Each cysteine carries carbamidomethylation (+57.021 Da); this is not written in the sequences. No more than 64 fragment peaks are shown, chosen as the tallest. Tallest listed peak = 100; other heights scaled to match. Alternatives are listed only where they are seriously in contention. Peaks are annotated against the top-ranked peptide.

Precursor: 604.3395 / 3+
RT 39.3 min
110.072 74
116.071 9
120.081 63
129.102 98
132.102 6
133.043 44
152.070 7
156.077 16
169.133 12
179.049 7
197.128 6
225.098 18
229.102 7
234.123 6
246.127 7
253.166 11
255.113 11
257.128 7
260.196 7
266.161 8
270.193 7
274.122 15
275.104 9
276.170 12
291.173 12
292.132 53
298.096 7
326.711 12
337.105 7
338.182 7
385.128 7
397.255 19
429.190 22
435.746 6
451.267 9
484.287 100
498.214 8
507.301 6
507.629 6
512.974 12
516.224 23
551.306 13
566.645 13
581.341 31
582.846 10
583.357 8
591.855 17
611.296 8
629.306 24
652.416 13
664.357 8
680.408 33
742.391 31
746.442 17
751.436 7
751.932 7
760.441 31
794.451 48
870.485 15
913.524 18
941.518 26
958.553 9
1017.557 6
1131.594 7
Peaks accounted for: 132.102 -> y1+ +L, 292.132 -> y2+ +C, 429.190 -> y3+ +H, 516.224 -> y4+ +S, 629.306 -> y5+ +L, 742.391 -> y6+ +L, 870.485 -> y7+ +K, 435.746 -> y7++, 1017.557 -> y8+ +F, 1131.594 -> y9+ +N, 664.357 -> y11++ +PV, 566.645 -> y14+++ +RVD, 270.193 -> b2+ +LR, 484.287 -> b4+ +VD, 581.341 -> b5+ +P, 291.173 -> b5++, 680.408 -> b6+ +V, 794.451 -> b7+ +N, 941.518 -> b8+ +F, 591.855 -> b10++ +KL, 760.441 -> b13++ +LSH, 274.122 -> y2-H2O+, 498.214 -> y4-H2O+, 611.296 -> y5-H2O+, 253.166 -> b2-NH3+, 582.846 -> b10-H2O++, 751.436 -> b13-H2O++, 751.932 -> b13-NH3++, 652.416 -> a6+, 913.524 -> a8+, 169.133 -> internal-PV-CO, 197.128 -> internal-PV, 225.098 -> internal-SH, 276.170 -> internal-FK, 298.096 -> internal-HC, 338.182 -> internal-LSH, 385.128 -> internal-SHC, 451.267 -> internal-LLSH, 110.072 -> imm(H), 120.081 -> imm(F), 133.043 -> imm(C(cam))
Assignment: LRVDPVNFKLLSHCL
Confidence: almost certain, 99%
Alternatives: none found
Modifications: only the fixed ones
Chemical formula: C82H135N23O21S
Intensity explained: 74%
Cleavages seen: 13 of 14
Observed mass: 1809.997 Da
Residues whose order the peaks leave open: V3-D4

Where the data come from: The origin of the sample is Homo sapiens. Fragmentation mode: HCD.